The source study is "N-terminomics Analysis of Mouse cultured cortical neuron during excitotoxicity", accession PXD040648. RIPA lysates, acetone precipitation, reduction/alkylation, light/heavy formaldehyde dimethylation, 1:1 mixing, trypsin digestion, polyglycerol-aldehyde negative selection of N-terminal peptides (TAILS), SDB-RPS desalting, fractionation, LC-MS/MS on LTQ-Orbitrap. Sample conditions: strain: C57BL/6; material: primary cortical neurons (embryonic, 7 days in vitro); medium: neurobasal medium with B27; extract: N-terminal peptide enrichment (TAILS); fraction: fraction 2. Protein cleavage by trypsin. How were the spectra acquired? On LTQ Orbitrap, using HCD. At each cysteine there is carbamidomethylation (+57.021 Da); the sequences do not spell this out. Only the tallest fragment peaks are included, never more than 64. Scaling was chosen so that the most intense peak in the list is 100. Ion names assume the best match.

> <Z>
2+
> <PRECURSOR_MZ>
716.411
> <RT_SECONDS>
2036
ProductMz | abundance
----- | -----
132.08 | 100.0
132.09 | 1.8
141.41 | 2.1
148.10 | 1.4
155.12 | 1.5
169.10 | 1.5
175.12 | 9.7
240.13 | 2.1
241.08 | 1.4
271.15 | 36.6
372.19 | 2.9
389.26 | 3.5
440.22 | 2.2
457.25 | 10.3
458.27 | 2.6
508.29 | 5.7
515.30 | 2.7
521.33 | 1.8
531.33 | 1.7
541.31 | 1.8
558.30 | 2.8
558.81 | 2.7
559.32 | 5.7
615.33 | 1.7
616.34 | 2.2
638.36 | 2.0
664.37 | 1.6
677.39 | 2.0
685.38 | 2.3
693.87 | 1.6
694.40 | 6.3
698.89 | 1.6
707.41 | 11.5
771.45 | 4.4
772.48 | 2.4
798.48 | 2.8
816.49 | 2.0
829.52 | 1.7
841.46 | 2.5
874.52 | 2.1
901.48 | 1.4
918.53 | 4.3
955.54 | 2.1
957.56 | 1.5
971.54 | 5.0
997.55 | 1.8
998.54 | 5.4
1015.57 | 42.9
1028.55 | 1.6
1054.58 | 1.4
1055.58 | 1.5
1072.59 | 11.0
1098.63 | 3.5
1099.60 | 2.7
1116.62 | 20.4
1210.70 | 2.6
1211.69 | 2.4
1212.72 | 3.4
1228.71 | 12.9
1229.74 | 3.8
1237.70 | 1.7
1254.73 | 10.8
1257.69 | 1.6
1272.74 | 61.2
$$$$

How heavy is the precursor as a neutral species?
Evaluating 2 × (m/z − 1.00728) gives 1430.807 Da.

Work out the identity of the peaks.
175.12 y1, 457.25 y4, 558.30 y5, 771.45 y7, 918.53 y8, 1015.57 y9, 508.29 y9(2+), 1116.62 y10, 558.81 y10(2+), 1272.74 y11, 874.52 b7, 1257.69 b11, 440.22 y4-NH3, 901.48 y8-NH3, 997.55 y9-H2O, 998.54 y9-NH3, 1099.60 y10-NH3, 1254.73 y11-H2O, 957.56 b8-H2O, 132.08 a1, 389.26 a3, 707.41 parent-H2O(2+), 559.32 PFGK[Dimethyl]T internal

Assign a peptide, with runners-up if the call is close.
  [Dimethyl]-MK[Dimethyl]TPFGK[Dimethyl]TPGQR [0.90]

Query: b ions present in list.
b7 and b11.

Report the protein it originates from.
Spindlin-1 (Spin1, Q61142), residues 1 to 12.

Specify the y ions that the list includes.
y1, y4, y5, y7, y8, y9, y10 and y11.